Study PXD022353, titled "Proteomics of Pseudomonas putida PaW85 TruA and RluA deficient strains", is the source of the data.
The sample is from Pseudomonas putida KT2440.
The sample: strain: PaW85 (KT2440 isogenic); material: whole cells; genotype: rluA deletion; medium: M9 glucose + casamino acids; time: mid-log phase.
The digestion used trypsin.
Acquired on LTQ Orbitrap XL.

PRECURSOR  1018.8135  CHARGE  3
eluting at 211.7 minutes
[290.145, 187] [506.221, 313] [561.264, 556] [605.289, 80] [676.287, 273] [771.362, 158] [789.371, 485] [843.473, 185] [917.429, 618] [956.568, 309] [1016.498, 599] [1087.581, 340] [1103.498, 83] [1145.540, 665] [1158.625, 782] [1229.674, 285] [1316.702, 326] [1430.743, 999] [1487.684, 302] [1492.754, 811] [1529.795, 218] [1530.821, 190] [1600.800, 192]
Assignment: ERAELGDGFQSTYIDNLEVQLDGVDDR
Chance of being right: 90%
Also possible: none close
Formula: C129H200N36O50 | Matched intensity: 47% | Bonds covered: 10 of 26 | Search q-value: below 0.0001 | Source protein: Tim44-like domain-containing protein (PP_5353, Q88C30) | Residues: 208-234 | Precursor neutral mass: 3053.419 Da | Order taken from the database: E1-D7, G8-Q10, S11-I14, D15-L17, G23-D25, D26-R27
Interpreted peaks:
[290.145, 187](y2) [506.221, 313](internal YIDN) [561.264, 556](y5) [605.289, 80](?) [676.287, 273](y6) [771.362, 158](b7) [789.371, 485](y7) [843.473, 185](?) [917.429, 618](y8) [956.568, 309](?) [1016.498, 599](y9) [1087.581, 340](?) [1103.498, 83](b10) [1145.540, 665](y10) [1158.625, 782](?) [1229.674, 285](?) [1316.702, 326](?) [1430.743, 999](?) [1487.684, 302](y13) [1492.754, 811](?) [1529.795, 218](?) [1530.821, 190](?) [1600.800, 192](?)